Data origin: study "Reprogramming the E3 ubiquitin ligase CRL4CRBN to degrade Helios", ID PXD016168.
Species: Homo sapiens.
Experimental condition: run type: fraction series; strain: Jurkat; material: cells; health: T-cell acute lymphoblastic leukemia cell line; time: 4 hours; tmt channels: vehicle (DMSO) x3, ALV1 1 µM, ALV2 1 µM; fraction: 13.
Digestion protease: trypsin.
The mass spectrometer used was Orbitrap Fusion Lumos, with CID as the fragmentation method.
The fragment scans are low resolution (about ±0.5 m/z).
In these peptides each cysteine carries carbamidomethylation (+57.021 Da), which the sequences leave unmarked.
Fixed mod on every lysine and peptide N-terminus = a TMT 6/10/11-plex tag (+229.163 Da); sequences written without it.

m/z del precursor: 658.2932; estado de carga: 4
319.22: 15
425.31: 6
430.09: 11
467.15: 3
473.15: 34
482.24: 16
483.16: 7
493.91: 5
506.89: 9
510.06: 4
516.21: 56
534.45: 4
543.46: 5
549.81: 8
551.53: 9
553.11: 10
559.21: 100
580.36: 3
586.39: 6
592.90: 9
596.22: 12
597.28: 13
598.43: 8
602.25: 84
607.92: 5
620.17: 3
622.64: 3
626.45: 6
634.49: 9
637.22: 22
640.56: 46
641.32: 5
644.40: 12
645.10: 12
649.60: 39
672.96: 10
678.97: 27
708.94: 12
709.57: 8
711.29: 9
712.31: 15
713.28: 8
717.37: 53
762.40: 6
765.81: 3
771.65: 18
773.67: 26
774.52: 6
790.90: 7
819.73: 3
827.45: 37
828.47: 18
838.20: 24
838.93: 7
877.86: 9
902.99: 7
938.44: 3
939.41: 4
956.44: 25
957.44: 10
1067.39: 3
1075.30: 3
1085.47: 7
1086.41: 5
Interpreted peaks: y3 (319.22) | y4 (482.24) | y5 (597.28) | y6 (712.31) | y7 (827.45) | y8 (956.44) | y9 (1085.47) | y9^2+ (543.46) | y10^2+ (607.92) | b3^2+ (425.31) | b4^2+ (493.91) | b5^2+ (551.53) | b7^2+ (644.40) | b8^2+ (708.94) | b9^2+ (773.67) | b9^3+ (516.21) | b10^2+ (838.20) | b10^3+ (559.21) | b11^3+ (602.25) | b12^3+ (640.56) | b13^3+ (678.97) | b14^3+ (717.37) | b15^3+ (771.65) | y8-H2O (938.44) | y8-NH3 (939.41) | y9-H2O (1067.39) | y4 iso1 (483.16) | y6 iso1 (713.28) | y7 iso1 (828.47) | y8 iso1 (957.44) | y9 iso1 (1086.41)
Rank 1: KFN[+0.9840]HDGEEEEEDDDYGSR [0.95]
Molecular formula: C104[13C]8H162N26[15N]2O45
Calculated mass: 2629.1458 Da
Mass error: -0.8 ppm
Bonds covered: 12 of 17
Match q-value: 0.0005
Protein match: Zinc finger CCCH domain-containing protein 14 (ZC3H14, Q6PJT7)
Position in protein: 307-324
Taxon: Homo sapiens
Measured neutral mass: 2629.144 Da
Order not shown by the fragments: K1-N3, G6-E7, G16-R18